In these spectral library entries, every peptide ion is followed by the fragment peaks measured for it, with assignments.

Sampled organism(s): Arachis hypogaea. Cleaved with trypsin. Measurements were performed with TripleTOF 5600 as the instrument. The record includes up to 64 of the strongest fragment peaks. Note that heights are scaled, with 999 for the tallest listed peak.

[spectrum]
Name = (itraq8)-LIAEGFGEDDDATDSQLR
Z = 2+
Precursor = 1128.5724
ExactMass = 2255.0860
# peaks
[141.096,16]
[143.107,16]
[145.100,21]
[147.109,20]
[175.119,25] y1
[201.183,41]
[219.191,11]
[271.180,13] y2-17
[304.222,11]
[305.203,14]
[305.220,14]
[390.306,26] a1
[417.280,11]
[417.303,22]
[418.291,212] b1
[451.302,13]
[503.289,117] y4
[503.312,63]
[503.394,17] a2
[531.351,13]
[531.380,86] b2
[602.409,28] b3
[602.445,17]
[731.448,17] b4
[731.479,35]
[788.453,13]
[788.503,16]
[790.370,16]
[790.401,49] y7
[790.424,41]
[905.429,25] y8
[906.413,14]
[935.520,17]
[935.571,29]
[957.886,11]
[958.219,11]
[992.548,11] b7
[1020.452,35] y9
[1020.501,22]
[1106.539,10]
[1119.528,11] precursor-18(2+)
[1121.621,12] b8
[1135.469,26] y10
[1236.628,19] b9
[1321.569,33] y12
[1351.657,13] b10
[1466.726,26]
[1468.676,12]
[2256.093,999]
[2256.274,53]
Estimated confidence: very high